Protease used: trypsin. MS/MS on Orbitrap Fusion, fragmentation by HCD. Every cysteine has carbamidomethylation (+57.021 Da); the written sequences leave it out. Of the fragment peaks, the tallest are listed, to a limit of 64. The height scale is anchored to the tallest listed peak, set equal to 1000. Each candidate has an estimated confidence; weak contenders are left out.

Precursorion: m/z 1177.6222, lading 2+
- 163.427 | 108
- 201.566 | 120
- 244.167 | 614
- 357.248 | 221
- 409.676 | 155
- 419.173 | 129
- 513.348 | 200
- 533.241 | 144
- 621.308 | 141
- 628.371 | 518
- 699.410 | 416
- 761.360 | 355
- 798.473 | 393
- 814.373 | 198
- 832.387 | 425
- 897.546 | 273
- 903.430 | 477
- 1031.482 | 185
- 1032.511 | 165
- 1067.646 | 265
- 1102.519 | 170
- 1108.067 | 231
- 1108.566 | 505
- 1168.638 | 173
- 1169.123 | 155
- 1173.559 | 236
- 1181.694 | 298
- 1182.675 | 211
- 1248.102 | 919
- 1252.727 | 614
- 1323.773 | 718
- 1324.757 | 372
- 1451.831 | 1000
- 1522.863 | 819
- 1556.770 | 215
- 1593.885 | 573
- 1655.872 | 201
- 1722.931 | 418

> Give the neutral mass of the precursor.
With 1.00728 as the proton mass, (m/z − 1.00728) × 2 = 2353.230 Da.

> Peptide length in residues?
The peptide is 26 residues long.

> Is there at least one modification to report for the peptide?
Yes, it carries oxidation on M5 and deamidation on N21.

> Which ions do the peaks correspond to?
244.167 y2; 357.248 y3; 513.348 y5; 628.371 y6; 699.410 y7; 798.473 y8; 897.546 y9; 1067.646 y11; 1181.694 y12; 1252.727 y13; 1323.773 y14; 1451.831 y16; 1522.863 y17; 1593.885 y18; 1722.931 y19; 761.360 b8; 832.387 b9; 903.430 b10; 1031.482 b12; 1102.519 b13; 1173.559 b14; 1556.770 b18; 1655.872 b19; 814.373 b9-18; 1168.638 p-18(2+); 1169.123 p-17(2+)

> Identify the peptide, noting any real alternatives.
VVGSM(ox)AAEAAGAAANGLVVAN(deam)GVIPK
Estimated probability: 98%
Other candidates: none

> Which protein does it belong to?
NMT1/THI5 like protein (FEAC_16880, A0A0D8FTJ8), residues 115 to 140.